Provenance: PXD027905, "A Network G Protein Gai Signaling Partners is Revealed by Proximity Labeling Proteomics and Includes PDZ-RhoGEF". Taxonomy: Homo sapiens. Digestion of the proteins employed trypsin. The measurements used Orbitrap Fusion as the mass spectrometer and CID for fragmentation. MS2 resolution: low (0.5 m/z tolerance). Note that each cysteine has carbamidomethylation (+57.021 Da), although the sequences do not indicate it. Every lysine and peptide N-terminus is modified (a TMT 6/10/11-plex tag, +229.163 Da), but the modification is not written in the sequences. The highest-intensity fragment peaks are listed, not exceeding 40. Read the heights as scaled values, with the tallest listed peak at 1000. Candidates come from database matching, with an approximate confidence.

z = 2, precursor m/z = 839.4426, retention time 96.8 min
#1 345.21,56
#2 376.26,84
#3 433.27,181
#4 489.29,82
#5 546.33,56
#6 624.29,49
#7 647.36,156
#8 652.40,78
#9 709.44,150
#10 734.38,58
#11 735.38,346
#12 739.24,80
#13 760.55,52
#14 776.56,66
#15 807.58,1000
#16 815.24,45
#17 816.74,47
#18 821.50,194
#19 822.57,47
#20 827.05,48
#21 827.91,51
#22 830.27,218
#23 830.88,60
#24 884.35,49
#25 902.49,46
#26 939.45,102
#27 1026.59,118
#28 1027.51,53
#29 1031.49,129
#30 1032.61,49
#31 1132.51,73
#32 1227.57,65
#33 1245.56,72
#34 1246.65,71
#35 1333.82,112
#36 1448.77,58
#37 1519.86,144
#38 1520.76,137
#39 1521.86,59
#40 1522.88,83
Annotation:
376.26,y1
433.27,y2
546.33,y3
647.36,y4
776.56,y5
939.45,y6
1026.59,y7
1333.82,y10
345.21,b1
489.29,b3
652.40,b4
739.24,b5
902.49,b6
1031.49,b7
1132.51,b8
1245.56,b9
884.35,b6-H2O
1227.57,b9-H2O
624.29,a4
830.27,precursor-H2O 2+
1027.51,y7 isotope
1032.61,b7 isotope
Call: DSGYSYETIGK, confident, 99%
Chemical formula: C69[13C]8H118N14[15N]2O25; Backbone bonds with an ion: 9 of 10; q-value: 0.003; Protein: Microtubule-associated protein 1B (MAP1B, P46821); Protein positions: 1918-1928; Neutral mass: 1676.871 Da; Cleavage: one end was not made by the enzyme; Stretches of unproven order: S2-G3